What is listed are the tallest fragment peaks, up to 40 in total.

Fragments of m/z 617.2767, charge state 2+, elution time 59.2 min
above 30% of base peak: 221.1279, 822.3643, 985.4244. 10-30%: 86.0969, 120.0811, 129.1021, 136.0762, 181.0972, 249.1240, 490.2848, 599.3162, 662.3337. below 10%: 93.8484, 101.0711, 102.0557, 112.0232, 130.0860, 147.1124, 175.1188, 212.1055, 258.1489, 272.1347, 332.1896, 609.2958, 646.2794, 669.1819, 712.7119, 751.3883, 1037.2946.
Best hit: TFYC(cam)GDITEK - 99%
Modified residues: carbamidomethylation on C4
Calculated mass: 1232.5383 Da
Error: +0.4 ppm
Explained intensity: 74%
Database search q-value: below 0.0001
Protein match: Aspartate--tRNA(Asp/Asn) ligase (aspS, A0ABM5LZS3)
Location: 5-14
Ions assigned:
- 221.1279: a2
- 985.4244: y8
- 822.3643: y7
- 136.0762: immonium Y
- 249.1240: b2
- 86.0969: immonium L/I
- 662.3337: y6
- 129.1021: y1-H2O
- 120.0811: immonium F
- 490.2848: y4
- 147.1124: y1
- 102.0557: immonium E
- 130.0860: y1-NH3

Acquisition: This one is from Bacillus atrophaeus ATCC 9372. Recorded for this sample: strain: ATCC 9372; material: spores; extract: SDS-PAGE single band, trypsin digest. Enzyme used for proteolysis: trypsin. Analysis was carried out on Q Exactive HF.